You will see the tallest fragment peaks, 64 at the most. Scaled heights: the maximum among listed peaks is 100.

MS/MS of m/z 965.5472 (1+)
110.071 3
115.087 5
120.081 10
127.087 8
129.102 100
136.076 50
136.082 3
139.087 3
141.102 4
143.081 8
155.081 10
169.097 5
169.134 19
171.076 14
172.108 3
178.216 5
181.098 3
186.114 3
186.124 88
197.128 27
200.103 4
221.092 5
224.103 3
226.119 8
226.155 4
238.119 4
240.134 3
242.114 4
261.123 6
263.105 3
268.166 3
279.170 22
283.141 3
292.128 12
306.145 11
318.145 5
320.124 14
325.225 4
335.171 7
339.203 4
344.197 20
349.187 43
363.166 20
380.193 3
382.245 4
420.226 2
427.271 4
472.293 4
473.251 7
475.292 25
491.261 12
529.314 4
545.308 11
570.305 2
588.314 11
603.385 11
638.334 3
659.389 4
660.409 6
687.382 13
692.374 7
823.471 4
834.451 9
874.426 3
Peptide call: AAYGKPVFL [99%]
Modified residues: none
Elemental formula: C48H72N10O11
Calculated mass: 964.5382 Da
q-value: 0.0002
Protein match: Phosphatidylcholine-sterol acyltransferase (LCAT, P04180)
Precursor neutral mass: 964.540 Da
Order taken from the database: none
Fragment ions:
- y2+, 279.170
- y4+, 475.292
- y5+, 603.385
- y6+, 660.409
- y7+, 823.471
- b2+, 143.081
- b3+, 306.145
- b4+, 363.166
- b5+, 491.261
- b6+, 588.314
- b7+, 687.382
- b8+, 834.451
- b5-H2O+, 473.251
- b6-H2O+, 570.305
- a2+, 115.087
- a4+, 335.171
- a7+, 659.389
- internal AYG, 292.128
- internal KPV, 325.225
- internal PVF, 344.197
- internal YGK, 349.187
- internal GKPV, 382.245
- internal AYGK, 420.226
- internal KPVF, 472.293
- imm F, 120.081
- imm Y, 136.076

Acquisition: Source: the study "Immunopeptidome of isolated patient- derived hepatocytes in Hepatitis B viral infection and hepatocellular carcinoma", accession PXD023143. Taxon: Homo sapiens. Enzyme: none (no digestion step). Setup: Orbitrap Fusion Lumos, HCD.